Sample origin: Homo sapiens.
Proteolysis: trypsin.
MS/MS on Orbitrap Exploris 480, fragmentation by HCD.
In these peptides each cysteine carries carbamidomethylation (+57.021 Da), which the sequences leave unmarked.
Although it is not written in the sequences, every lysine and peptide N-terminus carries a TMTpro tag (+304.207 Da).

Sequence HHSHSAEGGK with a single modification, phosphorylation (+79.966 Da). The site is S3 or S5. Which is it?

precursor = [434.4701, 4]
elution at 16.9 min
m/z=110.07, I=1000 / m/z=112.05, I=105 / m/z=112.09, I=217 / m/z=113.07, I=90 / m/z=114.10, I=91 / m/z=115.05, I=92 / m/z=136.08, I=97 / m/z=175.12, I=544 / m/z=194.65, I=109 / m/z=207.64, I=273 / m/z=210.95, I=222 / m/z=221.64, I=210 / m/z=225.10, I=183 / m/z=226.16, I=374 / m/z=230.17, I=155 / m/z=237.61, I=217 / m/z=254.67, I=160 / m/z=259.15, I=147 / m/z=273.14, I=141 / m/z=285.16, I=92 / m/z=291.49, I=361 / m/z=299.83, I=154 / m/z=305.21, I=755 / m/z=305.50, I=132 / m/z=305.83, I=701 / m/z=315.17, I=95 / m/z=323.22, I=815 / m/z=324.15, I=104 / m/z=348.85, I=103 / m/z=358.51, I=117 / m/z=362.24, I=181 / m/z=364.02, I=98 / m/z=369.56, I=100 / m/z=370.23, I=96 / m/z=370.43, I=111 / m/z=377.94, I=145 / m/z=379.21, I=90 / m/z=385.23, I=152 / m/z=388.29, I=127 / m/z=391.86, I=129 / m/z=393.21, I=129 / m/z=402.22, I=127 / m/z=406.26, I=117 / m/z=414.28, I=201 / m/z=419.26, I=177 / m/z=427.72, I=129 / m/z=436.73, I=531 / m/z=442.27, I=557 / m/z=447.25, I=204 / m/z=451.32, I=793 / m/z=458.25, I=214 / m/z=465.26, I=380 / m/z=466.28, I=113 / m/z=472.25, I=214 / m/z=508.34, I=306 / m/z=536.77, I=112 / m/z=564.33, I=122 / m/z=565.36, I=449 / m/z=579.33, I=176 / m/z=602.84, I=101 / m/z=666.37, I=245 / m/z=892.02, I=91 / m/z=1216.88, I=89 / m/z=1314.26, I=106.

Modification site S5, peptide HHSHS(ph)AEGGK. Fits S5, not S3: b4^2+ at 402.22 and b3 at 666.37.

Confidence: very likely
Labelled peaks: 110.07 -> immonium H; 221.64 -> b1^2+; 226.16 -> y1^2+; 254.67 -> y2^2+; 305.21 -> whole tag; 324.15 -> b5^3+; 393.21 -> b4-H2O^2+; 402.22 -> b4^2+; 414.28 -> a1; 436.73 -> b5-H3PO4^2+; 442.27 -> b1; 451.32 -> y1; 472.25 -> b6-H3PO4^2+; 508.34 -> y2; 536.77 -> b7-H3PO4^2+; 565.36 -> y3; 579.33 -> b2; 666.37 -> b3